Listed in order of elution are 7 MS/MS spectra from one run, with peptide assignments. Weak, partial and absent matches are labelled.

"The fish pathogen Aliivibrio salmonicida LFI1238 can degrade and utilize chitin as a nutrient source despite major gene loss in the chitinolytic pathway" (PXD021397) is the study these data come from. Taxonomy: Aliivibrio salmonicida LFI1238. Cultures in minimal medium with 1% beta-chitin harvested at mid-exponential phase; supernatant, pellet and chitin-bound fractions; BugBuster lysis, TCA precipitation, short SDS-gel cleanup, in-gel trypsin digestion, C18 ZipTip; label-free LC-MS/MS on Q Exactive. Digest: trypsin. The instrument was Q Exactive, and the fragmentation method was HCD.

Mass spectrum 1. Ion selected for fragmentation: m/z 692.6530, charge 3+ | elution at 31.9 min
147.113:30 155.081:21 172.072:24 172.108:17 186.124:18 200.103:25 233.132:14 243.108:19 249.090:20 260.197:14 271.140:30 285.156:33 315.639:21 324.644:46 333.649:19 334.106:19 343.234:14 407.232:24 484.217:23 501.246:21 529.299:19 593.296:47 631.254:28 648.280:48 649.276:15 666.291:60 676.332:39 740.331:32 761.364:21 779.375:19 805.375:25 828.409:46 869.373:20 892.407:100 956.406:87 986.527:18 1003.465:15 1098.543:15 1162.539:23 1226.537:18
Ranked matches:
  QAAFTM[+15.9949]IAGNVSEM[+31.9898]GEMIK - 45%
  QAAFTM[+15.9949]IAGNVSEMGEM[+31.9898]IK - 40%
Protein: Cytochrome c (VSAL_II0462, B6ER86); Residues: 39-57; Species: Aliivibrio salmonicida
Fragment matches (top candidate): 956.41 -> y8, 666.29 -> b6, 648.28 -> b6-H2O, 740.33 -> y6, 147.11 -> y1, 271.14 -> b3, 200.10 -> b2, 172.07 -> internal-GN, 501.25 -> b5-H2O, 761.36 -> b7-H2O, 249.09 -> internal-TM[+15.9949], 869.37 -> y7, 243.11 -> internal-AGN, 779.38 -> b7, 1226.54 -> y11, 172.11 -> a2, 1003.47 -> b10-H2O, 260.20 -> y2

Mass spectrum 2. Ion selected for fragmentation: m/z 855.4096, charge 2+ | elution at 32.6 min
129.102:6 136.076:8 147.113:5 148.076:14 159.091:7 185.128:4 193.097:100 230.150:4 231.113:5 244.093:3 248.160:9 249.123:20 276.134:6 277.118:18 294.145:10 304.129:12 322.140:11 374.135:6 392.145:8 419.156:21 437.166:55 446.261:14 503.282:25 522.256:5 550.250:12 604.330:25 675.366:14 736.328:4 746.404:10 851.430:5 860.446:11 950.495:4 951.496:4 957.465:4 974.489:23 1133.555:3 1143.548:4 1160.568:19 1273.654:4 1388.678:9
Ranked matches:
  [+57.0215]-YTDLWNNAATGPTTK - 70%
Fragment matches: 193.10 -> a1, 437.17 -> b3, 503.28 -> y5, 604.33 -> y6, 974.49 -> y10, 419.16 -> b3-H2O, 1160.57 -> y11, 675.37 -> y7, 446.26 -> y4, 304.13 -> b2-H2O, 550.25 -> b4, 860.45 -> y9, 322.14 -> b2, 294.15 -> a2, 746.40 -> y8, 1388.68 -> y13, 248.16 -> y2, 136.08 -> immonium Y, 159.09 -> immonium W, 129.10 -> y1-H2O, 522.26 -> a4, 147.11 -> y1, 1273.65 -> y12, 230.15 -> y2-H2O, 1143.55 -> y11-NH3, 957.47 -> y10-NH3, 736.33 -> b5

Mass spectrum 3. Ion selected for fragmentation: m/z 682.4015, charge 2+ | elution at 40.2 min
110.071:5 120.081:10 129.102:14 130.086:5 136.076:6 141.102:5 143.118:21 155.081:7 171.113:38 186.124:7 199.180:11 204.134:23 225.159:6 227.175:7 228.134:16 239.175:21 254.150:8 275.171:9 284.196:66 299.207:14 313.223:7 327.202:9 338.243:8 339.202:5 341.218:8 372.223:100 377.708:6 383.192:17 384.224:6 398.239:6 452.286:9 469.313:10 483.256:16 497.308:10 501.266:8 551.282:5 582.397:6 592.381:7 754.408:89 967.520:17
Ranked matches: none found

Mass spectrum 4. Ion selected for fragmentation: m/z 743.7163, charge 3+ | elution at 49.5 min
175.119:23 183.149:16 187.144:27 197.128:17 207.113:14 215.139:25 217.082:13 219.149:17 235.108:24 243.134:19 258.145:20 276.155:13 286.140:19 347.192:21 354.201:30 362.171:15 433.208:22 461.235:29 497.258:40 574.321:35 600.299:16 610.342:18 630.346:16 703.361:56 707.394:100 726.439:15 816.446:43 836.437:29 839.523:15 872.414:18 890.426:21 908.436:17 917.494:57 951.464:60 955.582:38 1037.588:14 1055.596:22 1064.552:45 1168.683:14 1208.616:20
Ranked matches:
  ESVKFDTTLGSFTIELNAEK - 99%
Explained intensity: 32%; Protein: Peptidyl-prolyl cis-trans isomerase (rotA, B6EIB9); Residues: 23-42; Species: Aliivibrio salmonicida
Fragment matches: 917.49 -> y8, 703.36 -> y6, 816.45 -> y7, 574.32 -> y5, 461.24 -> y4, 890.43 -> b8-H2O, 347.19 -> y3, 1208.62 -> y11, 258.15 -> y2-H2O, 908.44 -> b8, 217.08 -> b2, 276.16 -> y2

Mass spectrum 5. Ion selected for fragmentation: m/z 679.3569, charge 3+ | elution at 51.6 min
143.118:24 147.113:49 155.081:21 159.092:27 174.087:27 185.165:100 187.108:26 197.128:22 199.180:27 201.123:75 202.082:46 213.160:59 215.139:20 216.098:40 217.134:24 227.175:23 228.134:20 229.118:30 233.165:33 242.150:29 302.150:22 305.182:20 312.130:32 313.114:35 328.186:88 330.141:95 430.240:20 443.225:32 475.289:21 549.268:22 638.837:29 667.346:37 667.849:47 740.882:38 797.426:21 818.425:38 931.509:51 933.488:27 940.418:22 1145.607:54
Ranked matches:
  NSQLLFGPFVDRLPSW[+31.9898]K - 85%
Explained intensity: 38%; Protein: Exported protein (VSAL_II0361, B6EQY5); Residues: 109-125; Species: Aliivibrio salmonicida
Fragment matches: 330.14 -> b3, 147.11 -> y1, 667.85 -> y11^2 M+1, 202.08 -> b2, 740.88 -> y12^2, 667.35 -> y11^2, 313.11 -> b3-NH3, 443.23 -> b4, 312.13 -> b3-H2O, 638.84 -> y10^2, 174.09 -> a2, 159.09 -> immonium W, 302.15 -> internal-FGP, 549.27 -> y4, 797.43 -> y13^2

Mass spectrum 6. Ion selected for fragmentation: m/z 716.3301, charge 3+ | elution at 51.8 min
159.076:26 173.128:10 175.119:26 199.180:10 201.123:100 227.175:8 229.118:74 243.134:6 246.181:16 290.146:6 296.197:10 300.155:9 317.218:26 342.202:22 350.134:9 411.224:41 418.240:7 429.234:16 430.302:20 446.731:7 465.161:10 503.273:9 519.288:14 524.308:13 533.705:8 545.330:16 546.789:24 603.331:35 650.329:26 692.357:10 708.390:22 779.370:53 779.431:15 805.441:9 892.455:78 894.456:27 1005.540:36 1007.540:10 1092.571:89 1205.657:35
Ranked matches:
  N[+0.9840]ELGFFSGC[+57.0215]NKAM[+15.9949]EDLIGK - 25%
  NELGFFSGC[+57.0215]N[+0.9840]KAM[+15.9949]EDLIGK - 15%
Fragment matches (top candidate): 892.46 -> y8, 317.22 -> y3, 430.30 -> y4, 545.33 -> y5, 446.73 -> y8^2

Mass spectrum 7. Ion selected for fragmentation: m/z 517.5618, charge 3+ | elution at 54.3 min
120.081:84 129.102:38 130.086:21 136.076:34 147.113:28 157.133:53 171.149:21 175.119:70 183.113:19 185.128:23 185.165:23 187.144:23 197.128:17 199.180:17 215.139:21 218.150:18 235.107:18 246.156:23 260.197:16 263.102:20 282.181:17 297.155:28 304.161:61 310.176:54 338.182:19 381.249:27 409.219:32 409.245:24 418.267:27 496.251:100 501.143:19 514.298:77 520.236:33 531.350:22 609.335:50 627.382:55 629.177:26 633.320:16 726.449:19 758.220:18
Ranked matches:
  LADFEEALLSYAR, carrying an iron(III) ion in place of three protons (+52.911 Da) at an undetermined site - 90%
Protein: ATP synthase subunit alpha (atpA, B6EHT9); Residues: 464-476; Species: Aliivibrio salmonicida
Fragment matches: 496.25 -> y4, 120.08 -> immonium F, 175.12 -> y1, 157.13 -> a2, 609.34 -> y5, 136.08 -> immonium Y, 409.22 -> y3, 629.18 -> b5, 246.16 -> y2, 185.13 -> b2, 758.22 -> b6